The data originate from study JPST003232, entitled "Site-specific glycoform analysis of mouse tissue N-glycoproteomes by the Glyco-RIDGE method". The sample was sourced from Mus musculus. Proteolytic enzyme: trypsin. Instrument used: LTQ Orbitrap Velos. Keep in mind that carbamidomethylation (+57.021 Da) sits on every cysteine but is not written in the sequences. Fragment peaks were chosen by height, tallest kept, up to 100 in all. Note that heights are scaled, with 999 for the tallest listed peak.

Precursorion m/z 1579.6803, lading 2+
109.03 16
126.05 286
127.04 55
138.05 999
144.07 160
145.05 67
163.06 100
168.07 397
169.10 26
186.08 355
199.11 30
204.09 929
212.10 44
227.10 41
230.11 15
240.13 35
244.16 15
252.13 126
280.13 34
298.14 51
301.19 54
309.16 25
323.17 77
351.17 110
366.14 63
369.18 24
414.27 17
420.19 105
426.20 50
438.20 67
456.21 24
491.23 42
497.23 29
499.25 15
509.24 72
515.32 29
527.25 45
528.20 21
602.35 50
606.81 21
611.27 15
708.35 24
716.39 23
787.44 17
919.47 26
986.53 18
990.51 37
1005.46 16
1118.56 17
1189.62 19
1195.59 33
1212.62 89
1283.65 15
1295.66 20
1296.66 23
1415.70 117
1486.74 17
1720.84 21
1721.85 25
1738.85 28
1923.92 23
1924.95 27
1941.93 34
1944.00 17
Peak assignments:
* 138.05 = HexNAc fragment
* 144.07 = HexNAc fragment
* 168.07 = HexNAc-2H2O
* 169.10 = internal PA
* 186.08 = HexNAc-H2O
* 199.11 = a2
* 204.09 = HexNAc
* 212.10 = internal AAS-18
* 227.10 = b2
* 230.11 = internal AAS
* 240.13 = internal PAA
* 244.16 = y2
* 280.13 = b3-18
* 298.14 = b3
* 301.19 = y3
* 351.17 = b4-18
* 366.14 = HexHexNAc
* 369.18 = b4
* 414.27 = y4
* 426.20 = internal PEAQ
* 438.20 = b5-18
* 456.21 = b5
* 497.23 = internal PEAQA
* 499.25 = a6
* 509.24 = b6-18
* 515.32 = y5
* 527.25 = b6
* 528.20 = Hex2HexNAc
* 602.35 = y6
* 606.81 = y12^2
* 716.39 = y7
* 787.44 = y8
* 986.53 = y10
* 1005.46 = b11-18
* 1195.59 = y12-17
* 1212.62 = y12
* 1283.65 = y13
* 1738.85 = Y0
* 1941.93 = Y1
Candidate: EPAASAPEAQAN(+1419.50)STLGPK (0.90)
PTMs: an N-glycan of composition HexNAc3Hex5 on N12 | Molecular formula: C127H208N24O68 | Monoisotopic mass: 3157.3556 Da | Share of listed intensity explained: 76% | Bonds covered: 13 of 17 | From protein: Protein disulfide-isomerase A2 (Pdia2, D3Z6P0) | Protein's organism: Mus musculus | Stretches of unproven order: E1-P2, P7-E8, A9-Q10, P17-K18